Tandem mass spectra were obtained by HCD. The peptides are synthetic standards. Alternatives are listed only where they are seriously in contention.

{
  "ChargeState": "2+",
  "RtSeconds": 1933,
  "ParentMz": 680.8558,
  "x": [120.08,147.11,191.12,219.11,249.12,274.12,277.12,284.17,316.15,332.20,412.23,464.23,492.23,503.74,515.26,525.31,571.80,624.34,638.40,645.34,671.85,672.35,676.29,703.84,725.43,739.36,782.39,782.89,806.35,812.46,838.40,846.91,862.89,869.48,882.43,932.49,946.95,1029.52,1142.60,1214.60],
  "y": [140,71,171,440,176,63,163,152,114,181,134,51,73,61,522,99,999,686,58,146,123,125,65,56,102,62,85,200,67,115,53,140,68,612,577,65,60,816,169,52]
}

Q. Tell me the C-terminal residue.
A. K, that is, lysine.

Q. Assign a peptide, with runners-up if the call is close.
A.
  AFIC(+57.02)GSSLIQHK [very strong]

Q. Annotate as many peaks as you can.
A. imm. F at 120.08, y1 at 147.11, a2 at 191.12, b2 at 219.11, internal IC(+57.02) at 274.12, y2 at 284.17, b3 at 332.20, y3 at 412.23, a4 at 464.23, b4 at 492.23, y9 2+ at 515.26, y4 at 525.31, y10 2+ at 571.80, y5 at 638.40, y11 2+ at 645.34, parent-H2O 2+ at 671.85, parent-H2O 2+ M+1 at 672.35, y6 at 725.43, y7 at 812.46, y8 at 869.48, y9 at 1029.52, y10 at 1142.60, b11 at 1214.60

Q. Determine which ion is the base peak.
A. The peak at m/z 571.80 is y10 2+: the last 10 residues (ICGSSLIQHK), charge 2+.